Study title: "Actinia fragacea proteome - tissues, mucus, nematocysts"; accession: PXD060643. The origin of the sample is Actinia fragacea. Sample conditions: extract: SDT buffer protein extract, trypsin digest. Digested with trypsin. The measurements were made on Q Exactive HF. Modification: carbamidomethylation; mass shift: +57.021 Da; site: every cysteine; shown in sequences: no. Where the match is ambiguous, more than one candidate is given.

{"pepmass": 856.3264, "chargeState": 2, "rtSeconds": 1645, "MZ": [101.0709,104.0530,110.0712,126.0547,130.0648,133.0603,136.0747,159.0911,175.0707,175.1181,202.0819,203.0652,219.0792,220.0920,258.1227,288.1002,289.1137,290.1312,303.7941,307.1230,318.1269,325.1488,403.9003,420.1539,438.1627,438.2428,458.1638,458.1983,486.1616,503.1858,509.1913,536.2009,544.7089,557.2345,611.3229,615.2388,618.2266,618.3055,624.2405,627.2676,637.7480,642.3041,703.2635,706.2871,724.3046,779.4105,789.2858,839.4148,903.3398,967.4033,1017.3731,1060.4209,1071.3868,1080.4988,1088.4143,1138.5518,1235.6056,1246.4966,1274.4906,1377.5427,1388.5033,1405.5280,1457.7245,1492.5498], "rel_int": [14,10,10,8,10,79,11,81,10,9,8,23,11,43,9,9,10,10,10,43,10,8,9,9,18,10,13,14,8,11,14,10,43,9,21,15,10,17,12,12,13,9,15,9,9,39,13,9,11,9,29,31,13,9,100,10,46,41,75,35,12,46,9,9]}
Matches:
1. DRGECGNNNAWMSSN	fairly confident, 90%
Molecular formula: C65H98N24O27S2; Cleavages seen: 10 of 14; Termini: one end was not made by the enzyme; Residues whose order the peaks leave open: D1-E4, G6-N7
Matched peaks: 104.0530 -> Imm-M | 133.0603 -> y(1) | 159.0911 -> Imm-W | 175.0707 -> internal SS | 202.0819 -> y(2)-H2O | 203.0652 -> y(2)-NH3 | 219.0792 -> internal MS | 220.0920 -> y(2) | 258.1227 -> internal AW | 289.1137 -> y(3)-H2O | 290.1312 -> internal WM-CO | 307.1230 -> y(3) | 318.1269 -> internal WM | 420.1539 -> y(4)-H2O | 438.1627 -> y(4) | 458.1983 -> b(4) | 509.1913 -> b(9)^2 | 536.2009 -> b(10)-NH3^2 | 544.7089 -> b(10)^2 | 618.2266 -> b(5) | 624.2405 -> y(5) | 637.7480 -> b(11)^2 | 703.2635 -> b(12)^2 | 789.2858 -> b(7) | 903.3398 -> b(8) | 1017.3731 -> b(9) | 1060.4209 -> a(10) | 1071.3868 -> b(10)-NH3 | 1088.4143 -> b(10) | 1246.4966 -> a(11) | 1274.4906 -> b(11) | 1377.5427 -> a(12) | 1388.5033 -> b(12)-NH3 | 1405.5280 -> b(12) | 1492.5498 -> b(13)